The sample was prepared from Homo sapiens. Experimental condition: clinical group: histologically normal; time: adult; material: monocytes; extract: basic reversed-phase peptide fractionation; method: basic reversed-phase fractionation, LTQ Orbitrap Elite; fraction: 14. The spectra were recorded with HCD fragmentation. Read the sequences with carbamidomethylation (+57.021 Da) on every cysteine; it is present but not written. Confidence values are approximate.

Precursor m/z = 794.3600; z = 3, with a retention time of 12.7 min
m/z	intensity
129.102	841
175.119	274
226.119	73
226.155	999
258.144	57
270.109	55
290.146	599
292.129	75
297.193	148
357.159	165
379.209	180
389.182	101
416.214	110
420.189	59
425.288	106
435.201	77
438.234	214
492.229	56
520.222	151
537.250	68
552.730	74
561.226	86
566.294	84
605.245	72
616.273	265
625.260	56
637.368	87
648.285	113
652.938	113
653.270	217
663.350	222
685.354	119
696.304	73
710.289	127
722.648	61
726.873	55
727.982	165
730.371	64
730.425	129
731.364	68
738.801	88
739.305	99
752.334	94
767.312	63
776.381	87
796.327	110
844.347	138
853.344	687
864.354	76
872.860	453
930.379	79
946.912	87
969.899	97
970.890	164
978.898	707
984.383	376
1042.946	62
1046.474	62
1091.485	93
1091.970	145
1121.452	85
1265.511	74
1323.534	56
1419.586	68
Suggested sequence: KAPKPDGPGGGPGGSHMGGNYGDDR
Match probability: 99%
Modifications: none
Theoretical neutral mass: 2380.0615 Da
Precursor error: -1.4 ppm
Share of listed intensity explained: 59%
Source protein: RNA-binding protein FUS (FUS, P35637)
Taxon: Homo sapiens
Peak identities:
175.12 y1
226.16 internal-PK
270.11 internal-PDG
290.15 y2
297.19 b3
425.29 b4
438.23 internal-PKPD
561.23 y10²⁺
625.26 y5
637.37 b6
710.29 y14²⁺
727.98 y23³⁺
738.80 y15²⁺
739.31 y6
767.31 y16²⁺
796.33 y7
844.35 y18²⁺
853.34 y8
864.35 y19-NH3²⁺
872.86 y19²⁺
930.38 y20²⁺
969.90 y21-H2O²⁺
978.90 y21²⁺
984.38 y9
1042.95 y22²⁺
1046.47 b23²⁺
1091.49 y23²⁺
1121.45 y10
1265.51 y12
1419.59 y14